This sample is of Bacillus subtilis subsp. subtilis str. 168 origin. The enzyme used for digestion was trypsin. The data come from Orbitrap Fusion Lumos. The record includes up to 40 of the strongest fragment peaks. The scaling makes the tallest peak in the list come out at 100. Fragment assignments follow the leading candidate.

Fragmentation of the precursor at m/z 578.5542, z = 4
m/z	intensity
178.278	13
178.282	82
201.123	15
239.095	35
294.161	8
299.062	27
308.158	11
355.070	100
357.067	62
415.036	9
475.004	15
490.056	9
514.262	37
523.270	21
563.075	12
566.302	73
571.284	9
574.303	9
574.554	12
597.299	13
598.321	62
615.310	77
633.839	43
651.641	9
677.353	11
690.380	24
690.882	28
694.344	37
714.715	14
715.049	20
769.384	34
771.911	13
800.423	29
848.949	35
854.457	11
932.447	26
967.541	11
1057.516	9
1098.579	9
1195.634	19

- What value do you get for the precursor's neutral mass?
  Result 2310.188 Da; calc: (m/z − 1.00728) × 4.

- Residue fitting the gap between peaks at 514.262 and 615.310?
  A gap of 101.048 fits threonine (T), residue mass 101.048.

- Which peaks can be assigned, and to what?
  854.457,y6
967.541,y7 +L
1098.579,y8 +M
1195.634,y9 +P
598.321,y9^2
633.839,y10^2 +A
690.380,y11^2 +L
771.911,y12^2 +Y
800.423,y13^2 +G
848.949,y14^2 +P
566.302,y14^3
514.262,b4
615.310,b5 +T
308.158,b5^2
769.384,b7 +PG
932.447,b8 +Y
523.270,b9^2 +L
597.299,b5-H2O
574.303,precursor-NH3^4
574.554,precursor-NH3^4 M+1
690.882,y11^2 M+1

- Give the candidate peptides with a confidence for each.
  RLEDTPGYLAPMLYFHFIK - 0.99

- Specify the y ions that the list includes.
  y6, y7, y8, y9, y10, y11, y12, y13 and y14.

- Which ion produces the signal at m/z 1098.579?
  m/z 1098.579 is labelled y8, which refers to the last 8 residues (MLYFHFIK), charge 1+.

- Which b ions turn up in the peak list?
  b4, b5, b7, b8 and b9.

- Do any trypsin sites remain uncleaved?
  1 left uncut: after R1.